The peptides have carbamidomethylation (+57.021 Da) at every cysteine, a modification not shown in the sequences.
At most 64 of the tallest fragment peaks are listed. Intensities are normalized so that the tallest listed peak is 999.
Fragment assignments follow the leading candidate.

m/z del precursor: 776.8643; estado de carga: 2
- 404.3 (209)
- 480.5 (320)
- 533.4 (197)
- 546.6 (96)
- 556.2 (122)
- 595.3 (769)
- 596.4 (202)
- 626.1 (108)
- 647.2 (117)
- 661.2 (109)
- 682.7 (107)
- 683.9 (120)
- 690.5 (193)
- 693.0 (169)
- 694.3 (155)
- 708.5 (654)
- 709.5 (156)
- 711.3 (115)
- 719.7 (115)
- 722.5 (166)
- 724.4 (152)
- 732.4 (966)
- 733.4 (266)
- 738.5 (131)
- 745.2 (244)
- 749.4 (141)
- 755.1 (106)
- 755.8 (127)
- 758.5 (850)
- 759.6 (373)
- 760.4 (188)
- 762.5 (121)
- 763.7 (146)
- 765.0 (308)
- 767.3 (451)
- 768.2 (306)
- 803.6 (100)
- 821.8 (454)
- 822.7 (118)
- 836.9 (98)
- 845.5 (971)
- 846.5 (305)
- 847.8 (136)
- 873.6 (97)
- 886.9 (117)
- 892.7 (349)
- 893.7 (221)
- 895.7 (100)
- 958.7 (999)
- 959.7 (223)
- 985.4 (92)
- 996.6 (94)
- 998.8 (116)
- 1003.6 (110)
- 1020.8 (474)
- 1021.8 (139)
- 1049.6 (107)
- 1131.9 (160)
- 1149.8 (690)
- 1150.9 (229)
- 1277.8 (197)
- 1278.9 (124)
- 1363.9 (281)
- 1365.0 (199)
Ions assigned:
480.5  y4
595.3  y5 +D
708.5  y6 +L
821.8  y7 +L
892.7  y8 +A
1020.8  y9 +Q
1149.8  y10 +E
1363.9  y12 +DV
682.7  y12^2
404.3  b3 +[+42.0106]-M[+15.9949]DV
533.4  b4 +E
661.2  b5 +Q
732.4  b6 +A
845.5  b7 +L
958.7  b8 +L
1277.8  b11 +DGF
690.5  y6-H2O
803.6  y7-H2O
596.4  y5 13C
709.5  y6 13C
733.4  b6 13C
822.7  y7 13C
846.5  b7 13C
893.7  y8 13C
959.7  b8 13C
1021.8  y9 13C
1150.9  y10 13C
1278.9  b11 13C
1365.0  y12 13C
Top candidate: [+42.0106]-M[+15.9949]DVEQALLDGFEK
Reliability: 0.99
Modifications: acetylation on the N-terminus and oxidation on M1
Molecular formula: C67H105N15O25S
Precursor error: +0.9 ppm
Explained intensity: 62%
Bond coverage: 9 of 12
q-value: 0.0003

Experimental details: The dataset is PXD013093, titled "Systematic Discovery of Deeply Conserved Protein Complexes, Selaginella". The biological source of the sample is Selaginella moellendorffii. The sample: run type: fraction series; material: green tissue; extract: native protein extract, size exclusion chromatography; fraction: SEC fraction 30. Protein cleavage by trypsin. The experiment used Orbitrap Fusion Lumos as its mass spectrometer. Expect fragment mass errors of up to 0.5 m/z.